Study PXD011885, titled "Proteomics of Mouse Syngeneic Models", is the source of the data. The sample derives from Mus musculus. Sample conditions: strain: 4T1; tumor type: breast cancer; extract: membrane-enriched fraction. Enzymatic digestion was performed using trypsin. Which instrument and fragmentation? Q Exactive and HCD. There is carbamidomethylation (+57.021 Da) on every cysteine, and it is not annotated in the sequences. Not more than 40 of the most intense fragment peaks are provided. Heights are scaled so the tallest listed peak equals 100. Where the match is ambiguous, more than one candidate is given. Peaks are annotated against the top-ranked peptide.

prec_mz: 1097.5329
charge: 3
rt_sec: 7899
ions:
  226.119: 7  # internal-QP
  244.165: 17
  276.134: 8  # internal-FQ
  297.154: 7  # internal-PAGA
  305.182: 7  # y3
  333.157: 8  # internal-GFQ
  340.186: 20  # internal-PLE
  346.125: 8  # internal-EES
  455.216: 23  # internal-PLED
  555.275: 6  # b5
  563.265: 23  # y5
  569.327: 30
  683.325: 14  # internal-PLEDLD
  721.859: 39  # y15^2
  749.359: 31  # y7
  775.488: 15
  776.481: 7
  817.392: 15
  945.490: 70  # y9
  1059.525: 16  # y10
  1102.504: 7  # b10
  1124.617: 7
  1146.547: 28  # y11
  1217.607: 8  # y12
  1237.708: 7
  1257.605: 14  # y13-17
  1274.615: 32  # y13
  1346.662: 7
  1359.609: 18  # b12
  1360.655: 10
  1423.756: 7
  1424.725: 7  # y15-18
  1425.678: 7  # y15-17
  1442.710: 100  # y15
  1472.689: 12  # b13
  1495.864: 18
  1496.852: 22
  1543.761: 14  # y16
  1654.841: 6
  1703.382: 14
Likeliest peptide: SQPLEDLDGFQELFQTPAGASNPVSVEESAK
ID confidence: probable
Other candidates: nothing close
Modifications: none
Precursor mass error: +4.3 ppm
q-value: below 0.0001
Precursor neutral mass: 3289.577 Da